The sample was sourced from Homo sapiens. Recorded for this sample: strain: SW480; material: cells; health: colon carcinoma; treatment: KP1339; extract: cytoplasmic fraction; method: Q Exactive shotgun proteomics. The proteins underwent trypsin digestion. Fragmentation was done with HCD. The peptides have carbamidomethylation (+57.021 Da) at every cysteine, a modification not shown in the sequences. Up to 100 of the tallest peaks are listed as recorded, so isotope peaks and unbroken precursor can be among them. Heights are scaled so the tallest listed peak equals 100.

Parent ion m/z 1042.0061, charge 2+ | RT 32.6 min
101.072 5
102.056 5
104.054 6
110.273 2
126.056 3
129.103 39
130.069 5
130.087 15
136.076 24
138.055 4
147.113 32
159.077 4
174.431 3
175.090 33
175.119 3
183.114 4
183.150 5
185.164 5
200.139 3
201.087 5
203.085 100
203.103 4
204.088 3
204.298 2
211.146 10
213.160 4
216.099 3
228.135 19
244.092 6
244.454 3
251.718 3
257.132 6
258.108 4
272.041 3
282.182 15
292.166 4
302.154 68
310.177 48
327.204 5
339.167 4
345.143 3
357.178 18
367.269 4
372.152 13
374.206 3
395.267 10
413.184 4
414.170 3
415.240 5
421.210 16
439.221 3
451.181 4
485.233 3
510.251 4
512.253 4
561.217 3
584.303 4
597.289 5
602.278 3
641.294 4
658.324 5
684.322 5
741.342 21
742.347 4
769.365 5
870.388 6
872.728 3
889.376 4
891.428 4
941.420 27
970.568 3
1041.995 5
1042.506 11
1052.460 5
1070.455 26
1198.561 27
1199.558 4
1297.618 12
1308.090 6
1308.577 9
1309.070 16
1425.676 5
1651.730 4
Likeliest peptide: MAVLNEQVKEAEGSSAEYK, secure
PTMs: none | Calculated mass: 2081.9939 Da | Species: Homo sapiens | Neutral mass: 2081.998 Da
Assignments:
| m/z | ion |
|---|---|
| 203.085 | b2 |
| 302.154 | b3 |
| 310.177 | y2 |
| 129.103 | y1-H2O |
| 175.090 | a2 |
| 147.113 | y1 |
| 941.420 | y9 |
| 1198.561 | y11 |
| 1070.455 | y10 |
| 136.076 | imm Y |
| 741.342 | y7 |
| 228.135 | int(LN) |
| 357.178 | int(LNE) |
| 421.210 | y3-H2O |
| 130.087 | y1-NH3 |
| 372.152 | int(NEQ) |
| 1297.618 | y12 |
| 244.092 | int(NE) |
| 104.054 | imm M |
| 870.388 | y8 |
| 684.322 | y6 |
| 201.087 | int(EA) |
| 658.324 | b6 |
| 1052.460 | y10-H2O |
| 101.072 | imm Q |
| 102.056 | imm E |
| 185.164 | int(VL-CO) |
| 597.289 | y5 |
| 769.365 | b7-NH3 |
| 415.240 | b4 |
| 1425.676 | y13 |
| 327.204 | int(VLN) |
| 292.166 | y2-H2O |
| 159.077 | int(SA) |
| 258.108 | int(EQ) |
| 1651.730 | y15-NH3 |
| 641.294 | b6-NH3 |
| 213.160 | int(VL) |
| 512.253 | b5-NH3 |
| 891.428 | y16++ |
| 742.347 | y7 isotope |
| 451.181 | int(SAEY) |
| 1199.558 | y11 isotope |
| 339.167 | int(LNE-H2O) |
| 510.251 | y4 |
| 439.221 | y3 |
| 216.099 | int(NE-CO) |
| 204.088 | b2 isotope |
| 485.233 | int(LNEQ) |
| 200.139 | int(LN-CO) |
| 345.143 | int(AEGS) |